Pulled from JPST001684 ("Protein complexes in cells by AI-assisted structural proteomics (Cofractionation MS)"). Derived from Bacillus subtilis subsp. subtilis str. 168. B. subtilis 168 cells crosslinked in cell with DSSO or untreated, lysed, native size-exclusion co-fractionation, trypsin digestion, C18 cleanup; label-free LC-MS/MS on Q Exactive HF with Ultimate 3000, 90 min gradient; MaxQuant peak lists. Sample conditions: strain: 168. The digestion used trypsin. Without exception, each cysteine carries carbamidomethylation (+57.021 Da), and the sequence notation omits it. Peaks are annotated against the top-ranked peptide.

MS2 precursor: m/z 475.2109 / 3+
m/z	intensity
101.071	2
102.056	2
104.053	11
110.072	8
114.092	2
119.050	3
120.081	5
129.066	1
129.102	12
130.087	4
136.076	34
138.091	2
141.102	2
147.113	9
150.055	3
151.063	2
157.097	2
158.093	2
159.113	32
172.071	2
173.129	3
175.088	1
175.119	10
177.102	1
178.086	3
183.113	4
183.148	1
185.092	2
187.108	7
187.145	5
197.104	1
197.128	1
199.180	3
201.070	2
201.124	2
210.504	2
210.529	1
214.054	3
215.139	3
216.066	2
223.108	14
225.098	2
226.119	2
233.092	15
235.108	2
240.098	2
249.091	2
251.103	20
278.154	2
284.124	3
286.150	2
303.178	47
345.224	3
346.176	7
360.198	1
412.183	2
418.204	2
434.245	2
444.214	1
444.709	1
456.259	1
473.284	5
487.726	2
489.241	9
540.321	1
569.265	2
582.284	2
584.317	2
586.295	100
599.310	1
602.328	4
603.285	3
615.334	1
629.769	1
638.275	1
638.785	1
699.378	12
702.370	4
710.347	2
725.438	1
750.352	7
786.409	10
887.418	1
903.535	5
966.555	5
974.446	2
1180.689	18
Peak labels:
imm. Q	101.07
imm. E	102.06
imm. M	104.05
imm. H	110.07
imm. F	120.08
y1-NH3	158.09
y1	175.12
y3	360.20
y7 2+	444.21
y8 2+	487.73
y4	489.24
y5	603.29
y11-NH3 2+	638.28
y6	750.35
y7	887.42
y8	974.45
Suggested sequence: MNGFSHFNEQGR (90%)
Molecular formula: C60H86N20O19S | Monoisotopic mass: 1422.6099 Da | Precursor error: +0.7 ppm | Bonds covered: 7 of 11 | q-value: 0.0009 | Stretches of unproven order: M1-F4, Q10-G11